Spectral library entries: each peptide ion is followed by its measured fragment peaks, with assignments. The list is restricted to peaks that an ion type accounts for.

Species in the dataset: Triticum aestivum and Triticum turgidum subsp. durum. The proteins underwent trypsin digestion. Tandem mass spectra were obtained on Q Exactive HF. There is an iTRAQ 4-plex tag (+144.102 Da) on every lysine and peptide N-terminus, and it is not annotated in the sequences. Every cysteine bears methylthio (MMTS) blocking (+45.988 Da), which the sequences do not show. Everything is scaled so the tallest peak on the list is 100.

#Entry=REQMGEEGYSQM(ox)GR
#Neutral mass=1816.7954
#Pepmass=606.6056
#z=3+
m/z, Int., ion
102.0548, 31, E immonium
136.0757, 100, Y immonium
232.1396, 15, y2+
279.6599, 30, b3++
373.6895, 22, b5++
438.2124, 44, b6++
502.7300, 30, b7++
530.2679, 74, y5-CH4SO+
558.3046, 26, b3+
585.2744, 32, precursor-CH4SO+++
594.2640, 41, y5+
746.3693, 27, b5+
750.3507, 94, y7-CH4SO+
814.3470, 35, y7+
875.4092, 49, b6+
1061.4742, 52, b8+
1065.4576, 31, y10-CH4SO+
//
Confidence: 0.99

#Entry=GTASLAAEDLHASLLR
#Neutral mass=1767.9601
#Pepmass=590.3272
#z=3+
m/z, Int., ion
102.0547, 31, E immonium
110.0713, 100, H immonium
112.0874, 19, R-NH3 immonium
145.1096, 62, whole tag
175.1184, 100, y1+
322.1891, 24, internal LHA
348.7127, 41, y6++
374.2146, 31, b3+
461.2485, 28, b4+
488.3183, 38, y4+
556.3249, 40, b5-H2O+
559.3535, 94, y5+
574.3334, 54, b5+
645.3583, 62, b6+
696.4152, 77, y6+
924.5146, 46, y8+
960.4692, 64, b9+
//
Confidence: 0.99

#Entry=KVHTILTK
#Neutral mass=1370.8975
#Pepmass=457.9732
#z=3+
m/z, Int., ion
110.0712, 91, H immonium
145.1088, 53, whole tag
291.2140, 50, y1+
327.2177, 29, b3++
392.2597, 64, y2+
417.3052, 12, b1+
425.2769, 10, b5-H2O++
505.3453, 97, y3+
618.4280, 27, y4+
625.4341, 100, a3+
736.4676, 73, b4-H2O+
//
Confidence: 0.99

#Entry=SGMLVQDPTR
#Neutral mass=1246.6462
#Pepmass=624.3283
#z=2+
m/z, Int., ion
112.0867, 6, R-NH3 immonium
145.1090, 11, whole tag
158.0923, 7, y1-NH3+
175.1187, 41, y1+
204.1467, 6, a1+
232.1409, 10, b1+
289.1633, 5, b2+
356.1925, 11, y3-NH3+
373.2186, 100, y3+
392.2077, 11, a3+
420.2023, 27, b3+
533.2888, 33, b4+
616.3050, 10, y5+
632.3558, 9, b5+
715.3700, 11, y6+
828.4546, 7, y7+
875.4401, 42, b7+
1016.5120, 23, y9+
//
Confidence: 0.99

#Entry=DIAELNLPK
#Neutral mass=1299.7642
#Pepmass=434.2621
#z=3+
m/z, Int., ion
145.1089, 17, whole tag
194.6368, 12, y2++
260.1345, 19, b1+
291.2137, 46, y1+
345.2263, 5, a2+
373.2203, 17, b2+
388.2663, 100, y2+
444.2547, 29, b3+
573.2959, 73, b4+
686.3804, 19, b5+
800.4221, 22, b6+
//
Confidence: 0.99